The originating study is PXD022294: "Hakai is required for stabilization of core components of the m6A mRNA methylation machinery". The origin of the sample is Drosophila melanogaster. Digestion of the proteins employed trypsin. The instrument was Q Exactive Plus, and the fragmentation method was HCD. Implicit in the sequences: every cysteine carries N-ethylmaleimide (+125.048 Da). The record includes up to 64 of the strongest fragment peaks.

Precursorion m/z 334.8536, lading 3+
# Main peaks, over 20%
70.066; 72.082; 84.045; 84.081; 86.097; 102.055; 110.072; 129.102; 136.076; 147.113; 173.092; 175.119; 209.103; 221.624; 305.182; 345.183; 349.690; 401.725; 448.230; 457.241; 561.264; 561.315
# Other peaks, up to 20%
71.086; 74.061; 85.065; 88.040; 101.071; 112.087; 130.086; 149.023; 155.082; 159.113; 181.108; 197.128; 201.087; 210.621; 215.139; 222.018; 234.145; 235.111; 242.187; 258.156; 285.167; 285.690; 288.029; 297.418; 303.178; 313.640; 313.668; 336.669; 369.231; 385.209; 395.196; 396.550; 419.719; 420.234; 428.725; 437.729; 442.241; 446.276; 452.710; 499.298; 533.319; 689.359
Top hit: RQYLHASK
Confidence: 99%
Elemental formula: C44H71N15O12; Calculated mass: 1001.5407 Da; Mass error: -1.7 ppm; Explained intensity: 63%; Bonds covered: 6 of 7; Species: Drosophila melanogaster; Neutral mass: 1001.539 Da; Residues the ladder does not order: R1-Q2
Explained peaks: 74.061: y1++, 84.045: Imm-Q-NH3, 84.081: Imm-K-NH3, 86.097: Imm-L/I, 101.071: Imm-Q, 110.072: Imm-H, 112.087: Imm-R-NH3, 129.102: y1-H2O, 130.086: y1-NH3, 136.076: Imm-Y, 147.113: y1, 181.108: HA-CO internal, 209.103: HA internal, 221.624: y4++, 234.145: y2, 285.167: b2, 305.182: y3, 349.690: b5++, 385.209: b6++, 419.719: b7-H2O++, 420.234: a3, 428.725: b7++, 442.241: y4, 448.230: b3, 533.319: a4, 561.315: b4